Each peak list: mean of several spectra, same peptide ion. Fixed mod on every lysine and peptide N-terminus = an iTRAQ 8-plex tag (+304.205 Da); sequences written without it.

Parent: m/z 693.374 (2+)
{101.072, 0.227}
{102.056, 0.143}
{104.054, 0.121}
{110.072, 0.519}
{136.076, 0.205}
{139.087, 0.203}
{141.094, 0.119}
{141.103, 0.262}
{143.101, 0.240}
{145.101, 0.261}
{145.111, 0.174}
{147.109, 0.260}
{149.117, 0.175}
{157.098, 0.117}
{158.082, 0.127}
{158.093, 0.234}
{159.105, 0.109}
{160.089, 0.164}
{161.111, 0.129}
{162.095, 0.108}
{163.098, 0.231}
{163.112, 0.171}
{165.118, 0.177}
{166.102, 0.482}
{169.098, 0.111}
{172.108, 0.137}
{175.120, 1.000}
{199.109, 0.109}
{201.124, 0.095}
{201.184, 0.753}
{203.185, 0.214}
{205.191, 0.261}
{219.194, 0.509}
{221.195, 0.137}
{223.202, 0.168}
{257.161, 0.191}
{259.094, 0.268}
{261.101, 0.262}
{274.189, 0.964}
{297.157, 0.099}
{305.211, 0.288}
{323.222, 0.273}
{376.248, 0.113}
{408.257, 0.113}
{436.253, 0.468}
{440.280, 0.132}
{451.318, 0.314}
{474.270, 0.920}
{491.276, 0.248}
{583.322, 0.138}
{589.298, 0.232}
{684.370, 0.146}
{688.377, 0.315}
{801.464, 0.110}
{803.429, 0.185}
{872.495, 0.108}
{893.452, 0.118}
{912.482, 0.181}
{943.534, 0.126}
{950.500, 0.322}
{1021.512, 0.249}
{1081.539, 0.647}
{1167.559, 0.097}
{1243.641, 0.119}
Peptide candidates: {"MFTIN[+0.9840]AEVR": "99%"}
Modified residues: deamidation on N5; Molecular formula: C54[13C]7H100N15[15N]O18S; Intensity explained: 35%; Backbone bonds with an ion: 7 of 8; Protein match: Large ribosomal subunit protein bL25 (rplY, P68919); Position in protein: 1-9; Taxon: Escherichia coli; Order not fixed by the main ion series: A6-E7
Interpreted peaks: 175.120 y1, 274.189 y2, 474.270 y4, 436.253 b1, 950.500 y8, 305.211 tag ion, 158.093 y1-NH3, 589.298 y5, 257.161 y2-NH3, 803.429 y7, 912.482 b5, 684.370 b3, 102.056 imm E, 583.322 b2, 104.054 imm M, 408.257 a1

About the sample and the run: Organism(s): Escherichia coli. Spectra were acquired by HCD fragmentation.